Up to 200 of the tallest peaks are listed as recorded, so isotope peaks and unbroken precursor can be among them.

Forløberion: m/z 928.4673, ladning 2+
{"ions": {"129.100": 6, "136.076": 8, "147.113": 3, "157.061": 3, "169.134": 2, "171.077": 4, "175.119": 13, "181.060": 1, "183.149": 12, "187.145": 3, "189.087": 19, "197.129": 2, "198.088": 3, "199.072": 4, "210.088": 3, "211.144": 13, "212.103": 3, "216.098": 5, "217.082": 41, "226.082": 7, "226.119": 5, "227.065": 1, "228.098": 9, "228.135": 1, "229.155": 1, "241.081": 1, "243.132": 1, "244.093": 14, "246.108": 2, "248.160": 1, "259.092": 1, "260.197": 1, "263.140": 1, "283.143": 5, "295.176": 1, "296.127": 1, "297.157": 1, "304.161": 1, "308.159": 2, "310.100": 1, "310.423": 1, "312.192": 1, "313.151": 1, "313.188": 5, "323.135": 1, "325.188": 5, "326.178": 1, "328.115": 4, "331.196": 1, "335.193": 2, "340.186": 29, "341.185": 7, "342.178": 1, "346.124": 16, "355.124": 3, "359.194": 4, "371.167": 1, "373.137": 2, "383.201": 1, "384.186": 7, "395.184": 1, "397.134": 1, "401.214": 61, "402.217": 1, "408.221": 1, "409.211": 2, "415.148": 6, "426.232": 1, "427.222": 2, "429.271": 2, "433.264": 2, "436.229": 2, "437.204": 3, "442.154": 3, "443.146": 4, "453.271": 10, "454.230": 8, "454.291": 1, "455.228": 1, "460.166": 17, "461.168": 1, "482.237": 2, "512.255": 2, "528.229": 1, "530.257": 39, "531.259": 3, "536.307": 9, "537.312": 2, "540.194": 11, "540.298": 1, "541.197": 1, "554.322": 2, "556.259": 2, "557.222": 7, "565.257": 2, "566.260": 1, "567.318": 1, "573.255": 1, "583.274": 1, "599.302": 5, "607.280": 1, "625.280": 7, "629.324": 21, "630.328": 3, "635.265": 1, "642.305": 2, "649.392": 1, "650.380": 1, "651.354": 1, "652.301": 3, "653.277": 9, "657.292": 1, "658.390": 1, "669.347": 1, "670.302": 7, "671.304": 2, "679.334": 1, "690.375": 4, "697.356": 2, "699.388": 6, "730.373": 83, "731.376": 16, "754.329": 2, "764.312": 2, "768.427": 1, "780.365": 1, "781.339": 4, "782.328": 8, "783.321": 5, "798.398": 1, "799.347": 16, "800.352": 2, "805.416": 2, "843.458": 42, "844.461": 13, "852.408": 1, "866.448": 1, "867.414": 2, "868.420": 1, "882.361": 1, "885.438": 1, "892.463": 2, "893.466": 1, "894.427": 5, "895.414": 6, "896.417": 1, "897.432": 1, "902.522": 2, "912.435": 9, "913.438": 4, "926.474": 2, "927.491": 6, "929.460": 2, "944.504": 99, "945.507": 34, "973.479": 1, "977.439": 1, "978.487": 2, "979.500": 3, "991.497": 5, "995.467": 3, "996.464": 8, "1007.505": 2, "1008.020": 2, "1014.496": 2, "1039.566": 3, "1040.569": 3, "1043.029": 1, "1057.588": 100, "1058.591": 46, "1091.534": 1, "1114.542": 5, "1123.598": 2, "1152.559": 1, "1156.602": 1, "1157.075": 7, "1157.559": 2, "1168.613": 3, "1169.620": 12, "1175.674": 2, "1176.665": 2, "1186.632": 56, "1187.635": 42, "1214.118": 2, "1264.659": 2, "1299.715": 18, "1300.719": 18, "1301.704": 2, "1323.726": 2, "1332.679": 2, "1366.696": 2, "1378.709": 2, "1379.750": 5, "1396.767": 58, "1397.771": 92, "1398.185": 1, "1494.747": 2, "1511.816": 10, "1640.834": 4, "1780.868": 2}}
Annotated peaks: y1 +R (175.119), y2 +E (304.161), y3 +P (401.214), y4 +E (530.257), y5 +V (629.324), y6 +T (730.373), y7 +I (843.458), y8 +T (944.504), y9 +L (1057.588), y10 +E (1186.632), y11 +L (1299.715), y12 +P (1396.767), b2 +SE (217.082), b3 +E (346.124), b4 +N (460.166), b5 +P (557.222), b6 +L (670.302), b7 +E (799.347), b8 +L (912.435), y3-H2O (383.201), y3-NH3 (384.186), y10-H2O (1168.613), y12-NH3 (1379.750), y12-NH3++ (690.375), b2-H2O (199.072), b3-H2O (328.115), b4-H2O (442.154), b5-NH3 (540.194), b6-NH3 (653.277), b7-H2O (781.339), b8-H2O (894.427), b9-H2O (995.467), a2 (189.087), a6 (642.305), internal-PL-CO (183.149), internal-PL (211.144), internal-NP (212.103), internal-EN-CO (216.098), internal-EN-H2O (226.082), internal-EE-H2O (241.081), internal-LE (243.132), internal-EN (244.093), internal-EE (259.092), internal-NPL (325.188), internal-PLE (340.186), internal-EEN-H2O (355.124), internal-EEN (373.137), internal-TVEP (427.222), internal-LTIT (429.271), internal-PLEL (453.271), internal-ENPL (454.230), internal-PLELT (554.322), y3 iso1 (402.217), b4 iso1 (461.168), y4 iso1 (531.259), b5-NH3 iso1 (541.197), y5 iso1 (630.328), b6 iso1 (671.304), y6 iso1 (731.376), b7 iso1 (800.352), y7 iso1 (844.461), b8 iso1 (913.438), y8 iso1 (945.507), y9 iso1 (1058.591), y10 iso1 (1187.635), y11 iso1 (1300.719), y12 iso1 (1397.771)
Possible identities:
#1 SEENPLELTITVEPER: very high
Mods: none | Monoisotopic mass: 1854.9211 Da | Error: -0.6 ppm | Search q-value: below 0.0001 | Protein's organism: Sordaria macrospora
Likely interfering peptide: GSTIINNASINAYVGRPDLLDYTSTK, 3+, precursor 928.48. Ions: y1 (147.113), b3 (246.108), y2 (248.160), y3 (335.193), b4 (359.194), y5 (599.302), b12 (1156.602)

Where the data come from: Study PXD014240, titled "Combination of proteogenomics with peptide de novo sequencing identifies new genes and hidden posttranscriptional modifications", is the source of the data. Sample: Sordaria macrospora. Recorded for this sample: strain: R19027 (wild type); genotype: wild type; genome: PRJNA391581; material: mycelium; time: 7 days; medium: BMM liquid medium; method: trypsin digestion, pH 8. Enzymatic digestion was performed using trypsin.